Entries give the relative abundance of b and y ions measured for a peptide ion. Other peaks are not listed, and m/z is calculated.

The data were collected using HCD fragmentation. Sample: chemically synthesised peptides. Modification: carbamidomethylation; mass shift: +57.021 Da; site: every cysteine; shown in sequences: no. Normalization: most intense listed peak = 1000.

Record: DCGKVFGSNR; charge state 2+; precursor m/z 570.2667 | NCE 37
175.119/110 [y1]  276.065/180 [b2]  289.162/40 [y2]
333.086/60 [b3]  376.194/40 [y3]  404.227/40 [y7++]
432.738/50 [y8++]  433.215/320 [y4]  461.181/50 [b4]
512.753/170 [y9++]  560.250/130 [b5]  580.284/1000 [y5]
679.352/860 [y6]  707.318/10 [b6]  807.447/120 [y7]
864.469/390 [y8]

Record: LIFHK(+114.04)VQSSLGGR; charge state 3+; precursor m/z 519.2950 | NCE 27
175.119/40 [y1]  201.627/10 [y4++]  227.175/260 [b2]
232.140/20 [y2]  289.162/370 [y3]  352.688/40 [y7++]
377.224/20 [b5++]  402.246/270 [y4]  426.758/140 [b6++]
489.278/400 [y5]  490.787/190 [b7++]  511.303/40 [b4]
523.291/60 [y9++]  534.303/70 [b8++]  576.310/890 [y6]
577.819/50 [b9++]  591.821/210 [y10++]  634.362/20 [b10++]
665.355/1000 [y11++]  704.369/440 [y7]  721.897/230 [y12++]
753.441/60 [b5]  803.437/80 [y8]  852.509/140 [b6]
980.568/30 [b7]  1045.575/80 [y9]

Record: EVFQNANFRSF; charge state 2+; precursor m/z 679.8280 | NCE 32
166.086/100 [y1]  229.118/290 [b2]  253.118/70 [y2]
376.187/40 [b3]  409.219/160 [y3]  492.238/10 [y8++]
504.245/10 [b4]  556.288/190 [y4]  565.773/20 [y9++]
670.331/340 [y5]  741.368/450 [y6]  855.411/1000 [y7]
983.469/420 [y8]  1106.538/20 [b9]  1130.538/410 [y9]

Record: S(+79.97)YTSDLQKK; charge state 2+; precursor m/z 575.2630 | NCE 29
147.113/630 [y1]  275.208/430 [y2]  331.069/150 [b2]
403.266/140 [y3]  410.232/380 [y7++]  432.117/110 [b3]
491.764/200 [y8++]  516.350/380 [y4]  631.377/360 [y5]
718.409/1000 [y6]  819.457/860 [y7]

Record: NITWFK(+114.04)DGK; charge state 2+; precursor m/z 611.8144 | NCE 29
147.113/20 [y1]  204.134/70 [y2]  228.134/290 [b2]
319.161/70 [y3]  329.182/110 [b3]  447.727/30 [y6++]
498.251/60 [y7++]  554.793/30 [y8++]  561.299/170 [y4]
708.367/370 [y5]  894.447/390 [y6]  995.495/1000 [y7]

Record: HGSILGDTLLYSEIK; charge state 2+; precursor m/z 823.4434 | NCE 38
147.113/440 [y1]  195.088/1000 [b2]  260.197/360 [y2]
282.120/520 [b3]  389.239/40 [y3]  391.196/80 [b8++]
395.204/320 [b4]  447.738/50 [b9++]  476.271/290 [y4]
508.288/200 [b5]  565.309/50 [b6]  639.335/240 [y5]
680.336/200 [b7]  752.419/120 [y6]  781.384/290 [b8]
865.503/50 [y7]  894.468/430 [b9]  966.551/70 [y8]
1007.552/280 [b10]  1138.599/100 [y10]  1170.615/50 [b11]
1251.683/70 [y11]  1257.647/10 [b12]  1386.690/20 [b13]
1451.799/20 [y13]

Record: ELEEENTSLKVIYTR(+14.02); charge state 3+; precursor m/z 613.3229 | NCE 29
189.135/60 [y1]  243.134/180 [b2]  290.182/60 [y2]
372.177/40 [b3]  397.250/80 [y6++]  453.246/340 [y3]
453.792/20 [y7++]  497.308/110 [y8++]  547.832/150 [y9++]
566.330/310 [y4]  604.854/450 [y10++]  665.398/290 [y5]
669.375/670 [y11++]  733.896/890 [y12++]  793.493/160 [y6]
798.417/1000 [y13++]  854.959/50 [y14++]  906.577/60 [y7]
993.609/80 [y8]  1094.657/30 [y9]

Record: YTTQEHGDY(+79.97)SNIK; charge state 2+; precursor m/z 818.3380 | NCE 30
147.113/410 [y1]  260.197/260 [y2]  265.118/290 [b2]
374.240/50 [y3]  461.272/110 [y4]  494.225/140 [b4]
507.208/170 [y8++]  588.206/120 [b9++]  623.267/140 [b5]
635.759/60 [y10++]  686.282/1000 [y11++]  688.743/160 [b11++]
704.302/330 [y5]  736.806/470 [y12++]  745.285/60 [b12++]
760.326/440 [b6]  817.348/50 [b7]  819.328/110 [y6]
876.350/980 [y7]  932.374/220 [b8]  1013.409/860 [y8]
1142.451/270 [y9]  1175.404/140 [b9]  1262.436/60 [b10]
1371.558/150 [y11]  1376.479/390 [b11]  1489.563/180 [b12]

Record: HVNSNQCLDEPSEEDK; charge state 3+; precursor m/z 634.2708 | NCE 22
147.113/20 [y1]  262.140/70 [y2]  276.630/50 [b5++]
340.659/370 [b6++]  351.178/30 [b3]  352.659/310 [y6++]
391.182/50 [y3]  417.180/30 [y7++]  420.674/510 [b7++]
438.210/30 [b4]  474.693/50 [y8++]  477.217/180 [b8++]
520.225/20 [y4]  531.235/90 [y9++]  534.730/190 [b9++]
552.253/150 [b5]  599.251/200 [b10++]  607.257/40 [y5]
611.251/130 [y10++]  675.280/60 [y11++]  680.311/310 [b6]
704.310/920 [y6]  732.301/20 [y12++]  833.352/280 [y7]
840.342/350 [b7]  948.379/1000 [y8]  953.426/170 [b8]
1061.463/320 [y9]  1068.453/100 [b9]  1197.495/140 [b10]
1221.494/130 [y10]

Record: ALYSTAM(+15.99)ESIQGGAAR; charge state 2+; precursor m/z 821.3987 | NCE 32
175.119/240 [y1]  185.128/620 [b2]  246.156/200 [y2]
317.193/120 [y3]  348.192/340 [b3]  374.215/190 [y4]
431.236/880 [y5]  435.224/100 [b4]  518.248/220 [y10++]
536.271/20 [b5]  553.767/60 [y11++]  559.295/880 [y6]
604.290/50 [y12++]  607.309/60 [b6]  647.806/40 [y13++]
672.379/440 [y7]  729.338/80 [y14++]  754.344/40 [b7]
759.411/1000 [y8]  785.880/10 [y15++]  883.387/20 [b8]
888.453/880 [y9]  970.419/20 [b9]  1035.489/640 [y10]
1106.526/630 [y11]  1207.574/380 [y12]  1294.606/470 [y13]
1457.669/140 [y14]